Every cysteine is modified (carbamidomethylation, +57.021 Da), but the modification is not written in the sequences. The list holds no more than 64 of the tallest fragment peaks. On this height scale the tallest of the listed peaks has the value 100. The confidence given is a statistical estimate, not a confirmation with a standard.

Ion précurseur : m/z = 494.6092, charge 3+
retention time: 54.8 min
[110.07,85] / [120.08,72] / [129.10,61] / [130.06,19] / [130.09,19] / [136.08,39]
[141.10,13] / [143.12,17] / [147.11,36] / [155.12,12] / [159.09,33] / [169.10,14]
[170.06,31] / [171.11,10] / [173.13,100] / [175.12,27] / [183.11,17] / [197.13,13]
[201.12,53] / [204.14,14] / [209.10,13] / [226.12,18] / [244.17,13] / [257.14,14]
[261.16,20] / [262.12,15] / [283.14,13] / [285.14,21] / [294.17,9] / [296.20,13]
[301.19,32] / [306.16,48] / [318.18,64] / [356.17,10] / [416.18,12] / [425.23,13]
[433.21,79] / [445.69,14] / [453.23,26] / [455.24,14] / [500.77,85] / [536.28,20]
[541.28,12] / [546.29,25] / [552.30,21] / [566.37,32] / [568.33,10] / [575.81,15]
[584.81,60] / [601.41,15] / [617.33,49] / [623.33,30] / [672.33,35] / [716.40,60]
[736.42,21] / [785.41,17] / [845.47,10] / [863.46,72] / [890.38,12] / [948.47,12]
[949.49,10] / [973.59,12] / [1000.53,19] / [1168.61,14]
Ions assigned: 147.11 is y1; 261.16 is y2; 318.18 is y3; 433.21 is y4; 546.29 is y5; 617.33 is y6; 716.40 is y7; 863.46 is y8; 1000.53 is y9; 500.77 is y9^2; 536.28 is y10^2; 1168.61 is y11; 584.81 is y11^2; 201.12 is b2; 129.10 is y1-H2O; 130.09 is y1-NH3; 416.18 is y4-NH3; 183.11 is b2-H2O; 296.20 is b3-H2O; 173.13 is a2; 141.10 is int PA-CO; 143.12 is int VA-CO; 169.10 is int PA; 171.11 is int VA; 209.10 is int AH; 257.14 is int HF-CO; 285.14 is int HF; 306.16 is int PAH; 356.17 is int AHF; 453.23 is int PAHF; 455.24 is int AHFV; 552.30 is int PAHFV; 623.33 is int PAHFVA; 110.07 is imm. H; 120.08 is imm. F
Hits:
  LSIPAHFVALN[+0.9840]GNK: confident, 99%
Mods: deamidation on N11; Elemental formula: C68H108N18O19; Calculated monoisotopic mass: 1480.8038 Da; Mass error: +1.3 ppm; Backbone bonds with an ion: 12 of 13; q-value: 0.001; Protein: Complement C2 (C2, A0A6J2E094); Order taken from the database: L1-S2

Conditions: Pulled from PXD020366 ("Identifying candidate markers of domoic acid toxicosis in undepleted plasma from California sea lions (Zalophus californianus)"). This one is from Zalophus californianus. Experimental condition: material: plasma, undepleted. Digestion: trypsin. Measurements were performed with Orbitrap Fusion Lumos as the instrument.